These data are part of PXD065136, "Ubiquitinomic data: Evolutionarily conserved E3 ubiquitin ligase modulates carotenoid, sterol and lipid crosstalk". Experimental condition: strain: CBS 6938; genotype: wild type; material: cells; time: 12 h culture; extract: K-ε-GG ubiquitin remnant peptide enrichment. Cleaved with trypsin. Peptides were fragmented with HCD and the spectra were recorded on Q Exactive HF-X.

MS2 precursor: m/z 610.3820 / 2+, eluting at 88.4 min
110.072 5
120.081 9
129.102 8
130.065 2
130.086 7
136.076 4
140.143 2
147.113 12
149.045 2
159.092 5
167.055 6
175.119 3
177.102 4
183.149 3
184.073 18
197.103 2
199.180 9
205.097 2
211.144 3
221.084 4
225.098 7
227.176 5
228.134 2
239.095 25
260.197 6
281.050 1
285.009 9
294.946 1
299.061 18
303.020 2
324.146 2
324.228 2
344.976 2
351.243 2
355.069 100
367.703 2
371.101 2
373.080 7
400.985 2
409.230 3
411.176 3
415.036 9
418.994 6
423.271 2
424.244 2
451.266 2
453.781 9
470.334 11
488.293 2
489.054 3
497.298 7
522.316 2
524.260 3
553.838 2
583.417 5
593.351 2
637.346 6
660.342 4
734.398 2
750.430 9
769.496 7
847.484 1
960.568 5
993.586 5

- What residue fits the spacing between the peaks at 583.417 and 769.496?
  The two peaks differ by 186.079; this matches tryptophan (W), residue mass 186.079.

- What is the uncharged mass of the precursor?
  By the relation M = (m/z − 1.00728) × 2, M is 1218.749 Da.

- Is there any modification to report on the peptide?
  The answer is no.

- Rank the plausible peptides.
  LLSHWLPLIK
Confidence in the match: high, 99%

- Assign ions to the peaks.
    147.113 y1
  260.197 y2
  470.334 y4
  583.417 y5
  769.496 y6
  453.781 y7(2+)
  993.586 y8
  497.298 y8(2+)
  553.838 y9(2+)
  227.176 b2
  451.266 b4
  637.346 b5
  750.430 b6
  847.484 b7
  424.244 b7(2+)
  960.568 b8
  129.102 y1-H2O
  130.086 y1-NH3
  488.293 y8-H2O(2+)
  199.180 a2
  423.271 a4
  324.228 internal LPL
  411.176 internal SHW
  524.260 internal LSHW
  110.072 H immonium
  159.092 W immonium

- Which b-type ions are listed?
  b2, b4, b5, b6, b7 and b8.